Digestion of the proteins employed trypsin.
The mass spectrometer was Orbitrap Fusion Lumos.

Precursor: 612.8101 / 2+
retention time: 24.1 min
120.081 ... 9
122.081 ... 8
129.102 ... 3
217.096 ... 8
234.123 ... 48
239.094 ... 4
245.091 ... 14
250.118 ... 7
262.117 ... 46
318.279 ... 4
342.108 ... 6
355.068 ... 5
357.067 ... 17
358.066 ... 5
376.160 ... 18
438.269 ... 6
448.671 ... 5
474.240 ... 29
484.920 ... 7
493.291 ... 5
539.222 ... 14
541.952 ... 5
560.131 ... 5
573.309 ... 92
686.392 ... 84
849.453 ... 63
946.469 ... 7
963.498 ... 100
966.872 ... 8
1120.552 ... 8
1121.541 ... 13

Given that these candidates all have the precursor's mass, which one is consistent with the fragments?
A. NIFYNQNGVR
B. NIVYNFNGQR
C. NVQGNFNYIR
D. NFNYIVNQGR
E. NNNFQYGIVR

D, namely NFNYIVNQGR. For the b and y ions, the match counts are 1 for A, 1 for B, 0 for C, 8 for D and 0 for E.

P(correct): 99%
Peaks accounted for: Imm-F (120.08); a2 (234.12); b2-NH3 (245.09); b2 (262.12); b3 (376.16); y4 (474.24); b4 (539.22); y5 (573.31); y6 (686.39); y7 (849.45); y8-NH3 (946.47); y8 (963.50)